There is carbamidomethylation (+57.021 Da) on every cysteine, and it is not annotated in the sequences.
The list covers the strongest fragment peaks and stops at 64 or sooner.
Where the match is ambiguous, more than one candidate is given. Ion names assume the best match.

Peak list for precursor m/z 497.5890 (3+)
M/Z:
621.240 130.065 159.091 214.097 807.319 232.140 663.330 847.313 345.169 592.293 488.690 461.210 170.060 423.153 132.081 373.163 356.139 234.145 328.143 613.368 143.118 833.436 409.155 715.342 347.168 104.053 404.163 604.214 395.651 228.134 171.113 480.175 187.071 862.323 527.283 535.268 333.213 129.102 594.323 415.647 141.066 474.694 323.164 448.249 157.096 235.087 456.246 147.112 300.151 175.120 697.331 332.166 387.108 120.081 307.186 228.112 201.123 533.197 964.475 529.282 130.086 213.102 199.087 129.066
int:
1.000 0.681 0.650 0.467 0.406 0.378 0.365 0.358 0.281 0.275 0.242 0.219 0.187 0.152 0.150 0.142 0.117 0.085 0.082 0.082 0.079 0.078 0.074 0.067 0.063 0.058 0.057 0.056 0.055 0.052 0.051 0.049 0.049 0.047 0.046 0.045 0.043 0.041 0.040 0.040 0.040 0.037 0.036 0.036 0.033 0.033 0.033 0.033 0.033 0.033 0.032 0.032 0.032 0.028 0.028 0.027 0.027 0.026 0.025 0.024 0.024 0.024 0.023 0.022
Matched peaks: 104.053 [immonium M], 129.102 [y1-H2O], 130.086 [y1-NH3], 147.112 [y1], 187.071 [b2], 234.145 [y2], 300.151 [b3], 323.164 [y7-H2O++], 332.166 [y7++], 333.213 [y3], 456.246 [b5], 527.283 [b6], 535.268 [y5], 592.293 [y6], 663.330 [y7], 697.331 [b8-H2O], 715.342 [b8], 833.436 [y9], 964.475 [y10]
Leading candidate: ADIGVAMGIAGSDVSK 99%
Molecular formula: C62H107N17O23S
Precursor error: +0.4 ppm
Explained intensity: 17%
Order not shown by the fragments: A1-D2, G4-V5, S12-D13
Likely also present: WWCNDGR [z=2] - 175.120 [y1], 232.140 [y2], 347.168 [y3], 373.163 [b2], 461.210 [y4], 533.197 [b3], 621.240 [y5], 807.319 [y6]

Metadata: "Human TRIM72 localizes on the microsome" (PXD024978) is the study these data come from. Origin (species): Homo sapiens. Sample details: strain: HEK293T; material: TRIM72-bound microvesicle fraction (size exclusion chromatography); genotype: overexpression of 2xStrep-tagged human TRIM72; time: 48 h after transfection; extract: streptactin affinity purification and size exclusion fraction, FASP digest. Digestion protease: trypsin. The fragmentation method was HCD, and the measurements were made on Q Exactive.